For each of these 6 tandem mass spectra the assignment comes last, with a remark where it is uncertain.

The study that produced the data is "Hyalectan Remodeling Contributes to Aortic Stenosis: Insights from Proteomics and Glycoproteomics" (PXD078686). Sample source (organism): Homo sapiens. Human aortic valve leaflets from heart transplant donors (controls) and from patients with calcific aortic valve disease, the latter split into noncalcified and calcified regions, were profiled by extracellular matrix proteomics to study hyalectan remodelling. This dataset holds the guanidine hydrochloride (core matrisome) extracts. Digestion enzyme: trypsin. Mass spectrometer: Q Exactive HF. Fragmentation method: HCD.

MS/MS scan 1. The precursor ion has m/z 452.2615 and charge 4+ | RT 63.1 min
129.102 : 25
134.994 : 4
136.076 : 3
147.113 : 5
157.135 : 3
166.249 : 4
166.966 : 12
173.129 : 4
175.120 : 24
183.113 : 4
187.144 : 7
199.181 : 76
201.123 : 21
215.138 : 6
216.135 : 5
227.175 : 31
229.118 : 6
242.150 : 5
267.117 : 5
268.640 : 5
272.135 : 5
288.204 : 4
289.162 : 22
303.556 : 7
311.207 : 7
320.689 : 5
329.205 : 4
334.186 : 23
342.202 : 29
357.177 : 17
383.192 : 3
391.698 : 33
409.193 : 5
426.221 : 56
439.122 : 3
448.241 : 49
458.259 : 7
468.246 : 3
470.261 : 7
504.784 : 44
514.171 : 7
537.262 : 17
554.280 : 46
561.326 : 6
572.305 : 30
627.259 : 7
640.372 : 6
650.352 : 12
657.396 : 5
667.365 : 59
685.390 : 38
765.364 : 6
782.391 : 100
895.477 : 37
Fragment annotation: y1 +R (175.120), y2 +N (289.162), y3 +H (426.221), y4 +Q (554.280), y5 +L (667.365), y5++ (334.186), y6 +D (782.391), y6++ (391.698), y7 +L (895.477), y7++ (448.241), y8++ +L (504.784), y9++ +L (561.326), b2 +SK (216.135), b4 +LE (458.259), b5 +N (572.305), b6 +L (685.390), y2-NH3 (272.135), y3-NH3 (409.193), y6-NH3 (765.364), b3-H2O (311.207), a6 (657.396), int. LL-CO (199.181), int. LD-CO (201.123), int. LL (227.175), int. LD (229.118), int. LQ (242.150), int. LLD (342.202), int. LEN (357.177), int. LENL (470.261)
Peptide: SKLENLLLLDLQHNR
Reliability: 99%

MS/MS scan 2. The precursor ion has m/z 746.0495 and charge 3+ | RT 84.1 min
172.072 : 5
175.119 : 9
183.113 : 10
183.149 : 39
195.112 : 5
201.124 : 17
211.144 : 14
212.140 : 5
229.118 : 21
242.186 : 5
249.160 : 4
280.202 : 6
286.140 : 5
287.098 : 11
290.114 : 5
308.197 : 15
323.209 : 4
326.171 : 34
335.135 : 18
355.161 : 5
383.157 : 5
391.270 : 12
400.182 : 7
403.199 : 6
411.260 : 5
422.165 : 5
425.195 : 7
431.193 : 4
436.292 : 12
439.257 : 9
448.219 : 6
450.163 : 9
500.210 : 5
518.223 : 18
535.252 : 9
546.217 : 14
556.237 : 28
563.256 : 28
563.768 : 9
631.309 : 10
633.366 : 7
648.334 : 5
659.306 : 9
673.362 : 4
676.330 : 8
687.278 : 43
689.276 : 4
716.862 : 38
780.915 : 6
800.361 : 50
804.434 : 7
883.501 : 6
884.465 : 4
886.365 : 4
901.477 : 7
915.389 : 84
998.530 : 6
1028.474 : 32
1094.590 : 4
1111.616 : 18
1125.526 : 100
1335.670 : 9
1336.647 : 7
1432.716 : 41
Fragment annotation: y1 +R (175.119), y3 +CF (425.195), y4 +M (556.237), y5 +M (687.278), y6 +L (800.361), y7 +D (915.389), y8 +L (1028.474), y9 +P (1125.526), y11 +PI (1335.670), y12 +P (1432.716), y12++ (716.862), y13++ +K (780.915), b2 +LD (229.118), b3 +G (286.140), b4 +N (400.182), b6 +YL (676.330), b8 +KP (901.477), b9 +P (998.530), b10 +I (1111.616), b4-NH3 (383.157), b5-NH3 (546.217), b6-NH3 (659.306), b10-NH3 (1094.590), a2 (201.124), a6 (648.334), int. GN (172.072), int. PI-CO (183.149), int. PP (195.112), int. PI (211.144), int. LK (242.186), int. DGN (287.098), int. PPI (308.197), int. KPP (323.209), int. PLD (326.171), int. GNY (335.135), int. LKPP (436.292), int. IPLD (439.257), int. GNYL (448.219), int. DGNY (450.163), int. PPIPLD (633.366)
Peptide: LDGNYLKPPIPLDLMMCFR
Reliability: 99%

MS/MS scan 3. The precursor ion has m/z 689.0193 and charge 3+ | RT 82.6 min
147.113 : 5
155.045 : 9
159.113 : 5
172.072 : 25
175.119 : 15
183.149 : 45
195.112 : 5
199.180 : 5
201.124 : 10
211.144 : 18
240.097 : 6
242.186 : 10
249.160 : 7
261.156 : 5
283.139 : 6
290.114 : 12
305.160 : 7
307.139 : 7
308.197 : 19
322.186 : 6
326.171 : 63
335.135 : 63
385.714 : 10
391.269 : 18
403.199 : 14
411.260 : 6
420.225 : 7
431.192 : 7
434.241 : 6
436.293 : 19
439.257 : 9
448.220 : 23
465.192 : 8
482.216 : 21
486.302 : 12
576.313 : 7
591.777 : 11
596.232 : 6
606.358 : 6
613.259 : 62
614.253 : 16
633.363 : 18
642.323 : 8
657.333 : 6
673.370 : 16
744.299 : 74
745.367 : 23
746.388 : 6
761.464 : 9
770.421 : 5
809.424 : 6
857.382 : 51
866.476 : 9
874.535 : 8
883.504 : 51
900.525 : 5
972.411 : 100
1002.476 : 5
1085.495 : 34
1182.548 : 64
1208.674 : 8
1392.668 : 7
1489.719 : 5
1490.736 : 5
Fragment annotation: y1 +R (175.119), y2 +F (322.186), y3 +C(cam) (482.216), y4 +M (613.259), y5 +M (744.299), y6 +L (857.382), y7 +D (972.411), y8 +L (1085.495), y9 +P (1182.548), y9++ (591.777), y12++ +PPI (745.367), y13++ +K (809.424), b2 +GN (172.072), b3 +Y (335.135), b4 +L (448.220), b5 +K (576.313), b6 +P (673.370), b7 +P (770.421), b7++ (385.714), b8 +I (883.504), b11 +PLD (1208.674), y2-NH3 (305.160), y3-NH3 (465.192), y4-NH3 (596.232), b2-NH3 (155.045), b4-NH3 (431.192), b8-NH3 (866.476), a4 (420.225), int. PI-CO (183.149), int. PP (195.112), int. PI (211.144), int. LK (242.186), int. PPI (308.197), int. PLD (326.171), int. LKPP (436.293), int. IPLD (439.257), int. PPIPLD (633.363)
Peptide: GNYLKPPIPLDLMMC(cam)FR
Reliability: 99%

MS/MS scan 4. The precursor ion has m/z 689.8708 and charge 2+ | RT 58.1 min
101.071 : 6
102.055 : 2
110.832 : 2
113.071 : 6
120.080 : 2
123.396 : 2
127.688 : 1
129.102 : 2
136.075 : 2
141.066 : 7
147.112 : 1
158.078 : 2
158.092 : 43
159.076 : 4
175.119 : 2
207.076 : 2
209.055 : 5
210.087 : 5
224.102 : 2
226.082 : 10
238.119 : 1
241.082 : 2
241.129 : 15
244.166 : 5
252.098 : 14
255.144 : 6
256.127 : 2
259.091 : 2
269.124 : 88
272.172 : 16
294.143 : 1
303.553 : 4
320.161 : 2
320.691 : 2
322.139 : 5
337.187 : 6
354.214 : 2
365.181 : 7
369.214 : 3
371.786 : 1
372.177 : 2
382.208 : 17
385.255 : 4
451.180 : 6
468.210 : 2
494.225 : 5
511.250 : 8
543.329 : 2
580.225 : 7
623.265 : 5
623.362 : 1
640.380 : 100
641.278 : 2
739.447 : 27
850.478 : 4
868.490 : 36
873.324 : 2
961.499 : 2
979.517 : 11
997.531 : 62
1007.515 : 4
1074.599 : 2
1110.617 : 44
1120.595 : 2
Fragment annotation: y1 +R (175.119), y2 +P (272.172), y3 +L (385.255), y5 +SA (543.329), y6 +P (640.380), y6++ (320.691), y7 +V (739.447), y8 +E (868.490), y9 +E (997.531), y10 +L (1110.617), b1 +(+26)-N (141.066), b2 +Q (269.124), b3 +L (382.208), b4 +E (511.250), y1-NH3 (158.092), y2-NH3 (255.144), y8-H2O (850.478), y9-H2O (979.517), b2-NH3 (252.098), b3-NH3 (365.181), b4-NH3 (494.225), b5-NH3 (623.265), a1 (113.071), a2 (241.129), a3 (354.214), int. SA (159.076), int. PSA-H2O (238.119), int. EE-H2O (241.082), int. PSA (256.127), int. EE (259.091), int. PSAL (369.214), int. LEE (372.177), immonium Q (101.071), immonium E (102.055)
Peptide: (+26)-NQLEEVPSALPR
Reliability: 70%

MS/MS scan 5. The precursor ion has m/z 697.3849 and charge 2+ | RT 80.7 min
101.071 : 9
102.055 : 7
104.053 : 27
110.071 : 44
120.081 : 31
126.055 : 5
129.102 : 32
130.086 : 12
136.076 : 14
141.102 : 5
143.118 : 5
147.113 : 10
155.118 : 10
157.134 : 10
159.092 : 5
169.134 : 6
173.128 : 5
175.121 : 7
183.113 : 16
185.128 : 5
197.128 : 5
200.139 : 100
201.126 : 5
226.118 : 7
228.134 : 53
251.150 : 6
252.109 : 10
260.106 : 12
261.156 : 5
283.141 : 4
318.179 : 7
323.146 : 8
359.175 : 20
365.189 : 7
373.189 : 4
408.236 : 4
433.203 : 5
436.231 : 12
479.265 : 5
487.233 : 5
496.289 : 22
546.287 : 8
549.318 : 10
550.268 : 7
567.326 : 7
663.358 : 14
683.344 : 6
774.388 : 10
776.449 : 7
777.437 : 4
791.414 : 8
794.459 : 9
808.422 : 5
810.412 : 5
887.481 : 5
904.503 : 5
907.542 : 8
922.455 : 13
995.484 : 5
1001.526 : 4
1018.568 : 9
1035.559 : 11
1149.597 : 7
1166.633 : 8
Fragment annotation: y4 (496.289), y5 +A (567.326), y7 +NL (794.459), y8 +L (907.542), y10 +MQ (1166.633), b2 +NL (228.134), b3 +M (359.175), b4 +Q (487.233), b9 (1035.559), b10 +N (1149.597), y4-NH3 (479.265), y7-NH3 (777.437), y9-NH3 (1018.568), b7-NH3 (810.412), a2 (200.139), int. LA-CO (157.134), int. LA (185.128), int. HN (252.109), int. MQ (260.106), int. AHN (323.146), int. LMQ (373.189), int. NLAH (436.231), immonium Q (101.071), immonium M (104.053), immonium H (110.071)
Peptide: NLMQLNLAHNIL
Reliability: 99%

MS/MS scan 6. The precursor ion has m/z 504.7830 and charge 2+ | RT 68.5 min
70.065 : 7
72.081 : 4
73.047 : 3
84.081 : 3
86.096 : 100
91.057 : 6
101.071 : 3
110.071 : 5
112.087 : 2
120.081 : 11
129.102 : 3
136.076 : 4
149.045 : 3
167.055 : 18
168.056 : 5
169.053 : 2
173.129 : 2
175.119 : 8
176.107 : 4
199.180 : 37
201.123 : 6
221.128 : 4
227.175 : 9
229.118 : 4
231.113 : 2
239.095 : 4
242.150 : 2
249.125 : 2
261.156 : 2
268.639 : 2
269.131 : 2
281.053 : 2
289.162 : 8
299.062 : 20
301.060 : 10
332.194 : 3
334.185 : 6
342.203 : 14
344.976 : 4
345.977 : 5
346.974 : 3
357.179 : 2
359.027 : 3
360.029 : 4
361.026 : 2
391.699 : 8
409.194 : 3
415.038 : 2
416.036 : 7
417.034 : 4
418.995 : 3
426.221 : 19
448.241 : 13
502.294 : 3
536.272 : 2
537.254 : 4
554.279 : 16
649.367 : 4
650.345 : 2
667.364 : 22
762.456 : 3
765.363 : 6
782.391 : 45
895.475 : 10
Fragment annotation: y1 +R (175.119), y2 +N (289.162), y3 +H (426.221), y4 +Q (554.279), y5 +L (667.364), y5++ (334.185), y6 +D (782.391), y6++ (391.699), y7 +L (895.475), y7++ (448.241), b2 +LL (227.175), b3 +D (342.203), y3-NH3 (409.194), y4-H2O (536.272), y4-NH3 (537.254), y4-NH3++ (269.131), y6-NH3 (765.363), a2 (199.180), int. LD-CO (201.123), int. LD (229.118), int. LQ (242.150), int. DLQ (357.179), immonium L/I (86.096), immonium Q (101.071), immonium H (110.071), immonium R-NH3 (112.087)
Peptide: LLDLQHNR
Reliability: 99%